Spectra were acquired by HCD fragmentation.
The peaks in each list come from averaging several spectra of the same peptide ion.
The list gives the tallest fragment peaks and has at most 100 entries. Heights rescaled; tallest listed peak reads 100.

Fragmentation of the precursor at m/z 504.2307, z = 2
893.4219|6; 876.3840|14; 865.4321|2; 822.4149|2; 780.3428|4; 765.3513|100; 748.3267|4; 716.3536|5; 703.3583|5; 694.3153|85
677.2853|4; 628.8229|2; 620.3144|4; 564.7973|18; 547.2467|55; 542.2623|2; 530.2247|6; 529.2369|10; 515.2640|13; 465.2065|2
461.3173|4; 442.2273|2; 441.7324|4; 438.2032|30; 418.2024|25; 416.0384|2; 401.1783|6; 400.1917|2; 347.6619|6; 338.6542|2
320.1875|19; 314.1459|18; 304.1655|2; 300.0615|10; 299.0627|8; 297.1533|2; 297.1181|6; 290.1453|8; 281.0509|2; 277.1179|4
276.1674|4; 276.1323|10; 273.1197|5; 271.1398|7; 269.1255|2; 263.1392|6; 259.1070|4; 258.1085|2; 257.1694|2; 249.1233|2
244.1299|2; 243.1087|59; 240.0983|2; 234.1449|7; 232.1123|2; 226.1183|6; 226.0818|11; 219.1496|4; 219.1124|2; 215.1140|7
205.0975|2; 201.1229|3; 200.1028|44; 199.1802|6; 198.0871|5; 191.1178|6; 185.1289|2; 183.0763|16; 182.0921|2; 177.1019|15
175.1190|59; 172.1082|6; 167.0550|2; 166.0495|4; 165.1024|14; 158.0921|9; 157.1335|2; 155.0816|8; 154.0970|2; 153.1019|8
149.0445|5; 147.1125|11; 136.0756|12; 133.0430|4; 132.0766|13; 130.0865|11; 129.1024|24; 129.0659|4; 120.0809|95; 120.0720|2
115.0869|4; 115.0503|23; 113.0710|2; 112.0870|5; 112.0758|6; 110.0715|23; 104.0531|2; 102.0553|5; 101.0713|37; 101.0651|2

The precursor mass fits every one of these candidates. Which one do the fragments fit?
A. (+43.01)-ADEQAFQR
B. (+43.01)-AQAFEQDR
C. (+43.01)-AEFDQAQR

B
Matching b and y ions: 3 for A, 10 for B and 3 for C.

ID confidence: almost certain, 99%
Annotated peaks: 101.07: Q immonium; 102.06: E immonium; 112.09: R-NH3 immonium; 115.05: b1; 120.08: F immonium; 158.09: y1-NH3; 172.11: int(QA-CO); 175.12: y1; 191.12: int(AF-CO); 200.10: int(QA); 215.11: a2; 219.11: int(AF); 226.08: b2-NH3; 240.10: int(EQ-H2O); 243.11: b2; 249.12: int(FE-CO); 258.11: int(EQ); 259.11: int(FE-H2O); 273.12: y2-NH3; 277.12: int(FE); 290.15: y2; 297.12: b3-NH3; 314.15: b3; 338.65: y5-H2O++; 347.66: y5++; 400.19: y3-H2O; 401.18: y3-NH3; 418.20: y3; 438.20: y7-H2O++; 529.24: y4-H2O; 530.22: y4-NH3; 547.25: y4; 677.29: y5-NH3; 694.32: y5; 748.33: y6-NH3; 765.35: y6; 876.38: y7-NH3